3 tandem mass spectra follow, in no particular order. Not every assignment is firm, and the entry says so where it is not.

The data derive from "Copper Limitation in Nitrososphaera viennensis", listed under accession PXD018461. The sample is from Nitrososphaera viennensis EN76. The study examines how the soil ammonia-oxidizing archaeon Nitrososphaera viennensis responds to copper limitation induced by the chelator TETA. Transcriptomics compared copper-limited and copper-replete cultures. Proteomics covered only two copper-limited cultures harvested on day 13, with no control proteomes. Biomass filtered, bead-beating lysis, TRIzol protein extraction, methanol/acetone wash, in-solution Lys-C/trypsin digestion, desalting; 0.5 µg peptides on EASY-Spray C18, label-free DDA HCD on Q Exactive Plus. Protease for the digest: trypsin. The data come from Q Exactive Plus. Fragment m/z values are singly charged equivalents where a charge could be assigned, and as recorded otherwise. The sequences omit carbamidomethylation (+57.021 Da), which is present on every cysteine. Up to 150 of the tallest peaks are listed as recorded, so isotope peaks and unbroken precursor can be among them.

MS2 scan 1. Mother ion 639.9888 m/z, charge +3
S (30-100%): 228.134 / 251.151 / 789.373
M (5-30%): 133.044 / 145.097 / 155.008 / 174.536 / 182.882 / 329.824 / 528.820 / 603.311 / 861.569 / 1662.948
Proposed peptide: GGIICNPKEMSKGELER (60%); other (40%)
Peak identities:
  133.044 imm C(cam)
  228.134 b3
  603.311 y5
  789.373 y13(2+)

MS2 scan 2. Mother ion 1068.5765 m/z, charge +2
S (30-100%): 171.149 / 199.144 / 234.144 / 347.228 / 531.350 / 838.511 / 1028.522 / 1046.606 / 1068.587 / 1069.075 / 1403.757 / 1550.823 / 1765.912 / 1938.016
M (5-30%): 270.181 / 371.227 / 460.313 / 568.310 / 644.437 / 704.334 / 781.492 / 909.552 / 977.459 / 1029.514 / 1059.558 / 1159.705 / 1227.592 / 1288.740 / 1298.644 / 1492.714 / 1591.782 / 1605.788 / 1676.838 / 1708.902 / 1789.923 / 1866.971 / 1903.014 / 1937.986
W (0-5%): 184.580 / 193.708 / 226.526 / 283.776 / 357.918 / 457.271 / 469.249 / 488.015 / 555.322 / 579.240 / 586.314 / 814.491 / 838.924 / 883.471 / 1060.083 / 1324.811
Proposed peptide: VVATGGTFDEIHAGHIALLSK (99%)
Mass error: +0.4 ppm
Matched intensity: 70%
Source protein: Phosphopantetheine adenylyltransferase (coaD, A0A060HFR0)
Peak identities:
  171.149 a2
  199.144 b2
  234.144 y2
  270.181 b3
  347.228 y3
  371.227 b4
  460.313 y4
  531.350 y5
  568.310 b7-H2O
  586.314 b7
  644.437 y6
  781.492 y7
  838.511 y8
  838.924 b17(2+)
  883.471 y17(2+)
  909.552 y9
  977.459 b10
  1046.606 y10
  1059.558 precursor-H2O(2+)
  1159.705 y11
  1227.592 b12
  1288.740 y12
  1298.644 b13
  1403.757 y13
  1492.714 b15
  1550.823 y14
  1605.788 b16
  1676.838 b17
  1708.902 y16
  1765.912 y17
  1789.923 b18
  1866.971 y18
  1903.014 b19
  1938.016 y19

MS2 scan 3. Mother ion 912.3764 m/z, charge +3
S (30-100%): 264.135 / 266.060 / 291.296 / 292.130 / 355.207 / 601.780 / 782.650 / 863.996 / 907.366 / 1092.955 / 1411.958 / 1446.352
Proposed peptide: QYVCEKCDMGFDGMEQMRDHAK (60%); other (40%)
Peak identities:
  264.135 a2
  292.130 b2
  355.207 y3
  601.780 y10(2+)
  1092.955 y18(2+)